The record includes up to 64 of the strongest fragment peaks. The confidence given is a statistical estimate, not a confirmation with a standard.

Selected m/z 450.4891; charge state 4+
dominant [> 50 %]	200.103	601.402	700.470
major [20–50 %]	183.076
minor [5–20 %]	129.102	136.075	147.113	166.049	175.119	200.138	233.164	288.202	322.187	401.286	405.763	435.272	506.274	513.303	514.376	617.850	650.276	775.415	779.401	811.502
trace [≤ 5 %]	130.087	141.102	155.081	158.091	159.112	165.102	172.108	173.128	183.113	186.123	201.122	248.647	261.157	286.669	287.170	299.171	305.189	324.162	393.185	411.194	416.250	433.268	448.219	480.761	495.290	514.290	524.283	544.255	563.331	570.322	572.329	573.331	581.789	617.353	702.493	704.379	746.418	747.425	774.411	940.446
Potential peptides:
- SVHSLISDFK(+57.02)DPPTAK, 25%
- SVHSLISDFKD(+57.02)PPTAK, 10%
- something unlisted, 65%
Precursor neutral mass: 1797.927 Da
What each peak is under the best match: 147.113 -> y1; 416.250 -> y4; 513.303 -> y5; 480.761 -> y8++; 581.789 -> y10++; 324.162 -> b3; 411.194 -> b4; 524.283 -> b5; 129.102 -> y1-H2O; 130.087 -> y1-NH3; 200.138 -> y2-H2O; 201.122 -> y2-NH3; 495.290 -> y5-H2O; 393.185 -> b4-H2O; 506.274 -> b5-H2O; 159.112 -> a2

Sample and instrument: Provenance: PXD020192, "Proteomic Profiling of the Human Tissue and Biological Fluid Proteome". Source organism: Homo sapiens. Enzymatic digestion was performed using trypsin. Instrument: Q Exactive HF; fragmentation: HCD.